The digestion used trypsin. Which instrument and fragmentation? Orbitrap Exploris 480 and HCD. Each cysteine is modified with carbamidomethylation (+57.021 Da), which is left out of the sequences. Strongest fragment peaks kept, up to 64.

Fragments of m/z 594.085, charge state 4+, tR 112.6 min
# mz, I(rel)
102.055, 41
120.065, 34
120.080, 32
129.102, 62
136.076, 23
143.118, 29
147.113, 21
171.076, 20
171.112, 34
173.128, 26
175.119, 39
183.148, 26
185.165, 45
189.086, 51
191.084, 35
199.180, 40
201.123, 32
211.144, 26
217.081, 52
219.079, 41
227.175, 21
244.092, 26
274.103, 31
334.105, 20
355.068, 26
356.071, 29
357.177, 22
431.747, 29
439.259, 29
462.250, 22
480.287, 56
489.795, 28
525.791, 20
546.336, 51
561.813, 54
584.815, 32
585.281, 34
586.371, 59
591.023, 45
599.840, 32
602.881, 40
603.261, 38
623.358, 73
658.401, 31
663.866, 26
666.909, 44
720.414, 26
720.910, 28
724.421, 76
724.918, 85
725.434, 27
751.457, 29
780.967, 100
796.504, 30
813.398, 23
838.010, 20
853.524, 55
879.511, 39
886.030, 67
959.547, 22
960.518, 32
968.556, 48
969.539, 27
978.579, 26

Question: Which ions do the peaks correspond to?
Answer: 175.12 is y1+, 623.36 is y5+, 751.46 is y6+, 879.51 is y7+, 978.58 is y8+, 489.80 is y8++, 546.34 is y9++, 602.88 is y10++, 666.91 is y11++, 724.42 is y12++, 780.97 is y13++, 886.03 is y15++, 591.02 is y15+++, 217.08 is b2+, 274.10 is b3+, 603.26 is b6+, 813.40 is b8+, 431.75 is y7-NH3++, 658.40 is y11-NH3++, 189.09 is a2+, 357.18 is internal LDQ, 102.06 is Imm-E, 724.92 is y12++ iso1

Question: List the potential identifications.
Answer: SEGLSEPLLDQLLVQKPLTHR
Probability: 99%
Runners-up: none in contention

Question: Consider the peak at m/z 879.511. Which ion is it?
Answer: Ion y7+ is the peak at m/z 879.511: the last 7 residues (QKPLTHR), charge 1+.